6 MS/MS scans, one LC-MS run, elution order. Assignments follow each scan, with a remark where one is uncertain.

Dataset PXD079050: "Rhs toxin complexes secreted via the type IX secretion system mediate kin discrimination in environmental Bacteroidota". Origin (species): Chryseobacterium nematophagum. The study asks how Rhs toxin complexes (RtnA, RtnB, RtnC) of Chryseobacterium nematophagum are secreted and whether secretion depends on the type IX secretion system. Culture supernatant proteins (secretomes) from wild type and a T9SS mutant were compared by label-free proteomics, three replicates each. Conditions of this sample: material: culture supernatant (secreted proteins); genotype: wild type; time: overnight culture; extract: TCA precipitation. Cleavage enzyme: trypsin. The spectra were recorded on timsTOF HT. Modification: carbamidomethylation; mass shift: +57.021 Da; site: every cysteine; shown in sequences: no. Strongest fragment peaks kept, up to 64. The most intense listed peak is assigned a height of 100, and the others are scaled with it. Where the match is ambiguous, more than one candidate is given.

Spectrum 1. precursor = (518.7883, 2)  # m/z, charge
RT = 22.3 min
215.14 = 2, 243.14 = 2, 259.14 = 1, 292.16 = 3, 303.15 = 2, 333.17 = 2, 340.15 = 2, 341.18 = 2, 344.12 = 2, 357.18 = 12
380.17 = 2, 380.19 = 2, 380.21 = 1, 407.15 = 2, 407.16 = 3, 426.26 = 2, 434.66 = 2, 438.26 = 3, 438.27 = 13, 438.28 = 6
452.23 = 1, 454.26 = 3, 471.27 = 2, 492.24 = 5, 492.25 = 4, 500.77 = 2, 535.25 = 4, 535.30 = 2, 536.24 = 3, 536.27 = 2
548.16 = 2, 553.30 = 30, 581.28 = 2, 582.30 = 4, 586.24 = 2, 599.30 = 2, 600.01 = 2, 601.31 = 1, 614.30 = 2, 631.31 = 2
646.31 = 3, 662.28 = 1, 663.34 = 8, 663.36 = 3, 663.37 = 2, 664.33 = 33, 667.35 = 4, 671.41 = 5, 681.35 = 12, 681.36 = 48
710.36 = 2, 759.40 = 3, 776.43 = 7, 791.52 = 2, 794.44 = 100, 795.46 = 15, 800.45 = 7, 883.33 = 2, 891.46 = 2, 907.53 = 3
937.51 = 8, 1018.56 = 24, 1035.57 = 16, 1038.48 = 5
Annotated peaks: 243.14 b(2), 341.18 y(5)^2+, 357.18 internal LQD, 438.27 y(3), 454.26 y(7)^2+, 535.30 y(4)-H2O, 536.27 y(4)-NH3, 553.30 y(4), 599.30 b(5), 663.34 y(5)-H2O, 664.33 y(5)-NH3, 681.36 y(5), 776.43 y(6)-H2O, 794.44 y(6), 907.53 y(7)
Candidate: EILQDYKK
Match confidence: favoured, 80%
Measured neutral mass: 1035.562 Da

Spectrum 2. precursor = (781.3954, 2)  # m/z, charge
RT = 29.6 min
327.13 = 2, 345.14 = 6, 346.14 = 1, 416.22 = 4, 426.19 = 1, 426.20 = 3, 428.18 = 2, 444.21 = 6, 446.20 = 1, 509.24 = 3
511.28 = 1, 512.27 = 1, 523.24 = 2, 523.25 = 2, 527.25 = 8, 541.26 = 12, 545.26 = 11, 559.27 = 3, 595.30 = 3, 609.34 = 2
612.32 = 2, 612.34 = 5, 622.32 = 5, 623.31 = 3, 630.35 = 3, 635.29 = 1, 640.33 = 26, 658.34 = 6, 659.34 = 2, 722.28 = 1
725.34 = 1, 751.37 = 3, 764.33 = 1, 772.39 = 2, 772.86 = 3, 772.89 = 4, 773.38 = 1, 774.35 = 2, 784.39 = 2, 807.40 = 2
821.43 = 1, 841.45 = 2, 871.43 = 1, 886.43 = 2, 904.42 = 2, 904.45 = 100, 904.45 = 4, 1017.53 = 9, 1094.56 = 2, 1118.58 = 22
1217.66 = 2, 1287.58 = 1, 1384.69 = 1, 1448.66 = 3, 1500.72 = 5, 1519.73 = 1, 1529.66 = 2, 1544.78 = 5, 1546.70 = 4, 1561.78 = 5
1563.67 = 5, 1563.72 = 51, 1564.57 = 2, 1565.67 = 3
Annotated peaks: no ion series assigned
Candidate: unknown
Measured neutral mass: 1560.776 Da

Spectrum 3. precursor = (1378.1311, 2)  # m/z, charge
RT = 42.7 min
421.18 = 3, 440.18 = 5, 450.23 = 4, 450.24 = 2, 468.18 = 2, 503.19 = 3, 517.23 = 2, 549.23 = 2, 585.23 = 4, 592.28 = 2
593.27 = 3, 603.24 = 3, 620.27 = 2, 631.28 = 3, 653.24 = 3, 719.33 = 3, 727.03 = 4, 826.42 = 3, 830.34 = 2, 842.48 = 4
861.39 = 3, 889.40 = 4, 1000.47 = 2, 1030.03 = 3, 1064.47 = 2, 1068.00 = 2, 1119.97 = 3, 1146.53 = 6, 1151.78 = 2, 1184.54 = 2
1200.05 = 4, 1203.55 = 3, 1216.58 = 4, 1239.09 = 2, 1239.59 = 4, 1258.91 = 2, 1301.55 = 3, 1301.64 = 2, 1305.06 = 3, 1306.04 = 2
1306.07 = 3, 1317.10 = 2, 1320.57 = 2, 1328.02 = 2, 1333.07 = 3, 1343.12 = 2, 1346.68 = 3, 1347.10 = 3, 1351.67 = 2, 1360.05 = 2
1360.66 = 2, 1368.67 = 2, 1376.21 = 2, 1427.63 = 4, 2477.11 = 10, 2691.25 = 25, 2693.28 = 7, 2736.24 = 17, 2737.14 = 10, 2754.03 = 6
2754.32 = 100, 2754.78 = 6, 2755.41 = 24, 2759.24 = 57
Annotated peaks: no ion series assigned
Candidate: unassigned
Measured neutral mass: 2754.248 Da

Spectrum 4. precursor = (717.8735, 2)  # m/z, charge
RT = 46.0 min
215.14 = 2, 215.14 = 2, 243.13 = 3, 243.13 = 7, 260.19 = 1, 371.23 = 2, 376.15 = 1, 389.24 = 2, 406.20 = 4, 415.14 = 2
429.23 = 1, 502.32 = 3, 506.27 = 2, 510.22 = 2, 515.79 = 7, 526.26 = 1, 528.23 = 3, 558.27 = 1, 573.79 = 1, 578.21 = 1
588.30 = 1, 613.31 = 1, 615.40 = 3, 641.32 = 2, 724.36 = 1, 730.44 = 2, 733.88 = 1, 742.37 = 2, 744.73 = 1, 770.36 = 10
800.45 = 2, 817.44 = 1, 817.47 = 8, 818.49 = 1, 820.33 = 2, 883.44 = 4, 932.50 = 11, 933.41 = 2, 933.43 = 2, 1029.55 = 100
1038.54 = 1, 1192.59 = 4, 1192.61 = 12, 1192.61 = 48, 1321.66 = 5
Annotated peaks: no ion series assigned
Candidate: unidentified
Measured neutral mass: 1433.732 Da

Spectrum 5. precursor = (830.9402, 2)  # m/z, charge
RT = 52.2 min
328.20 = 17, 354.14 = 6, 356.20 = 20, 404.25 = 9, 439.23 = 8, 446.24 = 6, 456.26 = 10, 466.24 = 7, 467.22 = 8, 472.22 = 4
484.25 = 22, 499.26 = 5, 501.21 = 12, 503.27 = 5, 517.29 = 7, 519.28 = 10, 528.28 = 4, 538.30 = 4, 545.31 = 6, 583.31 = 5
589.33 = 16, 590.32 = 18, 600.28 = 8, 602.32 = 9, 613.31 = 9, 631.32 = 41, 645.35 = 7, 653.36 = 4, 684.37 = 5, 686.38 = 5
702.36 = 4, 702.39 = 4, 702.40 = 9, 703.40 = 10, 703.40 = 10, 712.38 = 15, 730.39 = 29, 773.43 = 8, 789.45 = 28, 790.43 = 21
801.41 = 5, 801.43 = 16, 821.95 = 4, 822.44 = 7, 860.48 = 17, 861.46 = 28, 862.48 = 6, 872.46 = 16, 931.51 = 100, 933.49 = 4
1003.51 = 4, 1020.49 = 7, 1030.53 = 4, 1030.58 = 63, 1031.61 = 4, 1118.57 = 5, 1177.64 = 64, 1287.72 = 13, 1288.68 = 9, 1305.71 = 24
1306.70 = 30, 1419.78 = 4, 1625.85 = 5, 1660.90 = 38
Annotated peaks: no ion series assigned
Candidate: unassigned
Measured neutral mass: 1659.866 Da
Part of the spectrum fits: GGAGLQFVAASIANSGLK (2+), giving 356.20 b(5), 484.25 b(6), 589.33 y(6), 631.32 b(7), 730.39 b(8), 789.45 y(8), 860.48 y(9), 872.46 b(10)

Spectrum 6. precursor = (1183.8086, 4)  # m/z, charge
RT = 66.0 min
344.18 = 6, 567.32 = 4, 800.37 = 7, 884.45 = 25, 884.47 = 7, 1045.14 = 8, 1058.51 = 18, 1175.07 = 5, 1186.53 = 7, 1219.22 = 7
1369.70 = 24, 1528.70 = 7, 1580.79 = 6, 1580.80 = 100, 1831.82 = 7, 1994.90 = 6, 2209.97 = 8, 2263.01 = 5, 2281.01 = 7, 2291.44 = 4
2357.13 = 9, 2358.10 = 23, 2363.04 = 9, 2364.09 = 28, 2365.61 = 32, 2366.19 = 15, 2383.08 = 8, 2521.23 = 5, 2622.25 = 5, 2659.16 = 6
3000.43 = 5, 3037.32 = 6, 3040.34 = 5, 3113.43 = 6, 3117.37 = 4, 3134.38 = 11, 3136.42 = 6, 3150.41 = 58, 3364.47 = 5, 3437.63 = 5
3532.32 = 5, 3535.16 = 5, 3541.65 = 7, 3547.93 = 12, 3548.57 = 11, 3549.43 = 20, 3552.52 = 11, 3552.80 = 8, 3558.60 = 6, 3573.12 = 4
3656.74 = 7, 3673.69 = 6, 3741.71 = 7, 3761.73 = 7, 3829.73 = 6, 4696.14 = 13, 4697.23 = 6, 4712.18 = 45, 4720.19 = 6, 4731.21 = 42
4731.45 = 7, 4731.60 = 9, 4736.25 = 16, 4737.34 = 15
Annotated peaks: no ion series assigned
Candidate: unidentified
Measured neutral mass: 4731.205 Da